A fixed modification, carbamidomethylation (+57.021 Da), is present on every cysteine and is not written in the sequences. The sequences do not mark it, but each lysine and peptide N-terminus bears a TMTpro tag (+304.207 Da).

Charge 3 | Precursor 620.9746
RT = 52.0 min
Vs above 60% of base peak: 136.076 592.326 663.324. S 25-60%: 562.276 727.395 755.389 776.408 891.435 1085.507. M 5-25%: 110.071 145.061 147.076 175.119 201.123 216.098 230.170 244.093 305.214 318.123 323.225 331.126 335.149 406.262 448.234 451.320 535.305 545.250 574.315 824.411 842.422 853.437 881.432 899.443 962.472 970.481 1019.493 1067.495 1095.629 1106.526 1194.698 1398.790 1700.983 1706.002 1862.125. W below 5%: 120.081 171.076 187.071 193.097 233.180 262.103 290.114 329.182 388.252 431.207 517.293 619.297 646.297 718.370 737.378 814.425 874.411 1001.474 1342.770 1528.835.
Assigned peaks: [(175.119, "y_1+ +R"), (335.149, "y_2+ +C"), (448.234, "y_3+ +I"), (562.276, "y_4+ +N"), (663.324, "y_5+ +T"), (776.408, "y_6+ +I"), (891.435, "y_7+ +D"), (962.472, "y_8+ +A"), (1019.493, "y_9+ +G"), (1106.526, "y_10+ +S"), (406.262, "b_1+ +T"), (535.305, "b_2+ +E"), (592.326, "b_3+ +G"), (755.389, "b_4+ +Y"), (842.422, "b_5+ +S"), (899.443, "b_6+ +G"), (970.481, "b_7+ +A"), (1085.507, "b_8+ +D"), (318.123, "y_2-NH3+"), (431.207, "y_3-NH3+"), (545.250, "y_4-NH3+"), (646.297, "y_5-NH3+"), (874.411, "y_7-NH3+"), (1001.474, "y_9-H2O+"), (517.293, "b_2-H2O+"), (574.315, "b_3-H2O+"), (737.378, "b_4-H2O+"), (824.411, "b_5-H2O+"), (881.432, "b_6-H2O+"), (1067.495, "b_8-H2O+"), (727.395, "a_4+"), (814.425, "a_5+"), (145.061, "int SG"), (187.071, "int EG"), (216.098, "int TN"), (244.093, "int GAD"), (329.182, "int ITN"), (331.126, "int SGAD"), (136.076, "Imm-Y"), (305.214, "intact tag")]
Call: TEGYSGADITNICR (confident, 99%)
Calculated monoisotopic mass: 1859.9008 Da
Mass error: +0.6 ppm
Intensity explained: 85%
Cleavages seen: 13 of 13
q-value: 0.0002
Protein: Katanin p60 ATPase-containing subunit A-like 1 (Katnal1, Q5XIK7)
Location: 410-423
Organism: Rattus norvegicus
Precursor neutral mass: 1859.902 Da

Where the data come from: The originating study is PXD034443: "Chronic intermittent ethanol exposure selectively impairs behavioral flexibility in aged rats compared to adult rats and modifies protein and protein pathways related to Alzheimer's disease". Sample from Rattus norvegicus. Experimental condition: material: hippocampus; time: young adult (8 weeks old at start); tmt mix: ethanol gavage and water gavage rats; fraction: 17. The proteins had been digested by trypsin. Instrument of acquisition: Q Exactive HF.